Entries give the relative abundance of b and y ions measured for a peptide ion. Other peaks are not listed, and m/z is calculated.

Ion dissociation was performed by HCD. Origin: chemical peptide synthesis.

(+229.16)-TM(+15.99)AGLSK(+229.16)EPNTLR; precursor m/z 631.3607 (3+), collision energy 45
175.119 96 y_1+
288.203 15 y_2+
331.218 31 b_1+
389.251 8 y_3+
478.253 6 b_2+
503.294 4 y_4+
543.827 11 y_7++
549.290 3 b_3+
582.347 5 b_7++
587.343 8 y_8++
600.346 100 y_5+
606.312 8 b_4+
643.885 4 y_9++
646.868 4 b_8++
672.396 13 y_10++
707.914 14 y_11++
719.396 4 b_5+
729.389 12 y_6+
752.416 2 b_10++
781.432 1 y_12++
1086.647 4 y_7+
1173.679 9 y_8+
1286.763 2 y_9+
1343.784 7 y_10+
1414.822 2 y_11+

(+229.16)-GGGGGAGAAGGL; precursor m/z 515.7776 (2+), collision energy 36
132.102 4 y_1+
189.123 5 y_2+
246.145 3 y_3+
317.182 1 y_4+
515.278 100 b_5+
586.315 3 b_6+
643.336 17 b_7+
714.373 14 b_8+
785.410 7 b_9+
842.432 3 b_10+
899.453 3 b_11+

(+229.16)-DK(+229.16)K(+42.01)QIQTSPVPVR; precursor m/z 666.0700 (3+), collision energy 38
175.119 62 y_1+
284.184 4 y_5++
345.197 28 b_1+
351.731 6 b_2++
371.240 31 y_3+
436.784 25 b_3++
470.309 4 y_4+
500.813 100 b_4++
557.355 42 b_5++
567.361 31 y_5+
621.385 57 b_6++
654.393 29 y_6+
671.908 25 b_7++
715.424 43 b_8++
755.441 45 y_7+
763.951 3 b_9++
813.485 25 b_10++
826.506 28 y_12++
872.561 5 b_3+
883.500 41 y_8+
911.546 16 b_12++
996.584 21 y_9+
1000.619 7 b_4+
1113.703 4 b_5+
1124.642 5 y_10+
1294.748 4 y_11+

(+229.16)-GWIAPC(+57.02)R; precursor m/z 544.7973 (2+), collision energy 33
175.119 42 y_1+
287.192 15 b_1+
335.150 1 y_2+
432.202 17 y_3+
473.271 28 b_2+
503.239 17 y_4+
586.355 45 b_3+
616.324 17 y_5+
657.392 100 b_4+
802.403 11 y_6+
914.476 13 b_6+

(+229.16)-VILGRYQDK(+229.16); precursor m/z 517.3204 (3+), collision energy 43
310.184 14 y_3++
329.239 84 b_1+
376.276 100 y_1+
384.768 19 b_5++
442.323 85 b_2+
466.300 3 b_6++
491.303 48 y_2+
498.277 7 y_6++
530.329 6 b_7++
554.819 12 y_7++
555.407 34 b_3+
587.843 25 b_8++
611.361 23 y_8++
612.428 18 b_4+
619.361 28 y_3+
782.425 23 y_4+

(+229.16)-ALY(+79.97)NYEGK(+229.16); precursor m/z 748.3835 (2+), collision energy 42
301.207 100 b_1+
376.276 27 y_1+
414.291 53 b_2+
433.297 69 y_2+
562.340 31 y_3+
657.321 23 b_3+
725.403 27 y_4+
771.364 29 b_4+
839.446 18 y_5+
934.427 9 b_5+
1063.470 10 b_6+
1082.476 5 y_6+
1120.491 6 b_7+
1195.560 5 y_7+

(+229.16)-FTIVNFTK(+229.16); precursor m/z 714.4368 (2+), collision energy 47
376.276 38 y_1+
377.239 73 b_1+
477.323 23 y_2+
478.286 100 b_2+
591.370 47 b_3+
624.392 15 y_3+
690.439 21 b_4+
738.435 14 y_4+
804.482 15 b_5+
837.503 10 y_5+
950.587 3 y_6+
951.550 3 b_6+

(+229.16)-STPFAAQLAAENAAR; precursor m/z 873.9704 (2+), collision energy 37
175.119 41 y_1+
246.156 6 y_2+
317.202 88 b_1+
418.250 100 b_2+
431.236 42 y_4+
560.279 6 y_5+
631.316 14 y_6+
662.371 26 b_4+
665.349 2 y_13++
702.353 24 y_7+
715.873 3 y_14++
733.408 38 b_5+
804.445 25 b_6+
815.437 19 y_8+
932.504 28 b_7+
943.496 18 y_9+
1014.533 27 y_10+
1045.588 11 b_8+
1085.570 20 y_11+
1116.625 11 b_9+
1187.662 5 b_10+
1232.638 8 y_12+
1316.705 4 b_11+
1329.691 55 y_13+
1430.739 10 y_14+
1572.822 2 b_14+

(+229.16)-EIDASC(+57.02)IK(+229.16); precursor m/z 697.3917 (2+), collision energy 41
359.213 85 b_1+
376.276 72 y_1+
472.297 22 b_2+
489.360 23 y_2+
587.324 100 b_3+
649.390 28 y_3+
658.361 23 b_4+
736.422 12 y_4+
745.393 19 b_5+
807.460 38 y_5+
905.424 24 b_6+
922.487 30 y_6+
1018.508 7 b_7+
1035.571 10 y_7+

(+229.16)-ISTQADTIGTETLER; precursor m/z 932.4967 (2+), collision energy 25
175.119 33 y_1+
343.254 67 b_1+
845.457 100 b_6+
1019.537 67 y_9+
1521.739 33 y_14+